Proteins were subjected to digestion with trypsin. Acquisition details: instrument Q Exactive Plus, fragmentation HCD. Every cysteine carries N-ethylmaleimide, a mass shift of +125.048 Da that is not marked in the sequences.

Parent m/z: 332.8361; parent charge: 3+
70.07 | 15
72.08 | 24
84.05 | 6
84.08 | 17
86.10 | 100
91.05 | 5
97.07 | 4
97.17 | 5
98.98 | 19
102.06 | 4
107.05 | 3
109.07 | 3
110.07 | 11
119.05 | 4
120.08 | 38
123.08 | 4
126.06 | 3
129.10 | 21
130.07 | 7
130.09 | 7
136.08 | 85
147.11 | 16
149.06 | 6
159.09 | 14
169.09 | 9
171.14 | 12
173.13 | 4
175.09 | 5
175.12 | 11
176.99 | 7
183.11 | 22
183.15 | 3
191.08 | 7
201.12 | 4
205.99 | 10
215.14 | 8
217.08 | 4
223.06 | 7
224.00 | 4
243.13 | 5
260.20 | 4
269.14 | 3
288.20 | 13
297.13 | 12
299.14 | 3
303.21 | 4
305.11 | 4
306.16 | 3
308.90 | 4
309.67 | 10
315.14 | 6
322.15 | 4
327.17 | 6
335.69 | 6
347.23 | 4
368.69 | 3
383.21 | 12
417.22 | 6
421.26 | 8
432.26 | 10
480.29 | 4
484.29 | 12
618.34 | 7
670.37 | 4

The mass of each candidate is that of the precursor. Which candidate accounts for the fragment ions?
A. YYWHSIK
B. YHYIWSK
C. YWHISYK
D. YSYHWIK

Which one? A, YYWHSIK.

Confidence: 0.99
Peaks accounted for: {"84.08": "immonium K-NH3", "86.10": "immonium L/I", "110.07": "immonium H", "129.10": "y1-H2O", "130.09": "y1-NH3", "136.08": "immonium Y", "147.11": "y1", "159.09": "immonium W", "173.13": "SI-CO internal", "183.11": "SI-H2O internal", "201.12": "SI internal", "260.20": "y2", "299.14": "a2", "327.17": "y5-NH3(2+)", "335.69": "y5(2+)", "347.23": "y3", "417.22": "y6(2+)", "484.29": "y4", "670.37": "y5"}